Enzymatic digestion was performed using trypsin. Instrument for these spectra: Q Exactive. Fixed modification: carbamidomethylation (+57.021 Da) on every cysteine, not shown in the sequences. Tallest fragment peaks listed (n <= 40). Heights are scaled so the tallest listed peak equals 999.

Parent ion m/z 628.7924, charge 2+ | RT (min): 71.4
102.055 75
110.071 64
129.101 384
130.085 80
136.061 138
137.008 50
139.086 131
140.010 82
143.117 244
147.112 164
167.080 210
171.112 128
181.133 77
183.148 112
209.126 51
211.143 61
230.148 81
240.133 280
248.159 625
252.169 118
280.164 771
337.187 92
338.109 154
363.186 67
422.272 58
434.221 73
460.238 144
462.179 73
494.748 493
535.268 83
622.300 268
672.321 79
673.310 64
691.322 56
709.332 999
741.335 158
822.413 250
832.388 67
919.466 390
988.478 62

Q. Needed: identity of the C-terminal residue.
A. Lysine, i.e. K.

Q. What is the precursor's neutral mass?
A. 1255.570 Da, found by subtracting 1.00728 from the m/z and multiplying the difference by 2.

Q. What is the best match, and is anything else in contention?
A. GLS[+79.9663]PLSSTADTK
Conf.: high
Alternatives: nothing close

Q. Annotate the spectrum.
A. y(1)-H2O 129.101; y(1)-NH3 130.085; a(2) 143.117; y(1) 147.112; b(2) 171.112; internal-PL-CO 183.148; internal-PL 211.143; y(2)-H2O 230.148; b(3)-H3PO4 240.133; y(2) 248.159; b(4)-H3PO4 337.187; b(3) 338.109; y(3) 363.186; y(4) 434.221; y(9)(2+) 460.238; y(10)-H3PO4(2+) 494.748; y(5) 535.268; y(6) 622.300; y(7)-H2O 691.322; y(7) 709.332; y(8) 822.413; y(9) 919.466